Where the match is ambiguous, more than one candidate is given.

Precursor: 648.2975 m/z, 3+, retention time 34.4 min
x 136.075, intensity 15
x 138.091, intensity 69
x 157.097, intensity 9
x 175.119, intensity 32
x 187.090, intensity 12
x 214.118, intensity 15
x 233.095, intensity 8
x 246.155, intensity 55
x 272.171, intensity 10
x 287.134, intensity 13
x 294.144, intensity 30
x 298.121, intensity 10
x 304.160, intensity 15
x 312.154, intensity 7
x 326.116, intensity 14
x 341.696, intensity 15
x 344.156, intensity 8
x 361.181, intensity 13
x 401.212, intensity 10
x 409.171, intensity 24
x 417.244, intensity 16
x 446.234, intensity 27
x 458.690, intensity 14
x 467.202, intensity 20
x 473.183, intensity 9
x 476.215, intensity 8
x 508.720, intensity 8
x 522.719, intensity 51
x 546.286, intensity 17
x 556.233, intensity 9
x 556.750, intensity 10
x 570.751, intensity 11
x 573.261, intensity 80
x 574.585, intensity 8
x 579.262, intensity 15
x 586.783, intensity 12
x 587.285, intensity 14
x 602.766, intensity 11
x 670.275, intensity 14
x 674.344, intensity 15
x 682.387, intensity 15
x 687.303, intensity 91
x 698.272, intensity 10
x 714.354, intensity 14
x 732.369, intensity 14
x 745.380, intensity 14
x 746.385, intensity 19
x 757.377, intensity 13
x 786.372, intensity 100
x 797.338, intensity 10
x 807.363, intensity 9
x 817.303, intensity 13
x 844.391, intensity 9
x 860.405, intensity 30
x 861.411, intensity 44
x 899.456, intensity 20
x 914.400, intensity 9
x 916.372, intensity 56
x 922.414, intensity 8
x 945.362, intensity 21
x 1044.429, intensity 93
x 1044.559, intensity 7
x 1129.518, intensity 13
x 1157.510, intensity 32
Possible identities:
- VGGDRDNSDQIVNPDDAR (99%)
Molecular formula: C76H123N27O33
Calculated mass: 1941.8777 Da
Error: -3.6 ppm
Matched intensity: 53%
Bond coverage: 11 of 17
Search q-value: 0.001
Observed mass: 1941.871 Da
Termini: one end was not made by the enzyme
Residues the ladder does not order: D4-D9, P14-D15
Assigned peaks: y(7) = 786.372 | b(10) = 1044.429 | y(6) = 687.303 | y(5) = 573.261 | b(9) = 916.372 | y(2) = 246.155 | b(10)++ = 522.719 | b(11) = 1157.510 | y(1) = 175.119 | y(8) = 899.456 | b(11)++ = 579.262 | b(3) = 214.118 | b(9)++ = 458.690 | y(6)-NH3 = 670.275 | a(11) = 1129.518 | y(3) = 361.181 | y(5)++ = 287.134 | b(11)-NH3++ = 570.751 | b(2) = 157.097 | y(5)-NH3 = 556.233 | y(17)++ = 922.414 | y(6)++ = 344.156

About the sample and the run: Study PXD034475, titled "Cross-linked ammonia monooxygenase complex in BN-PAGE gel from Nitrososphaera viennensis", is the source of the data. Derived from Nitrososphaera viennensis EN76. Enzyme: trypsin. Acquired on Q Exactive HF with HCD.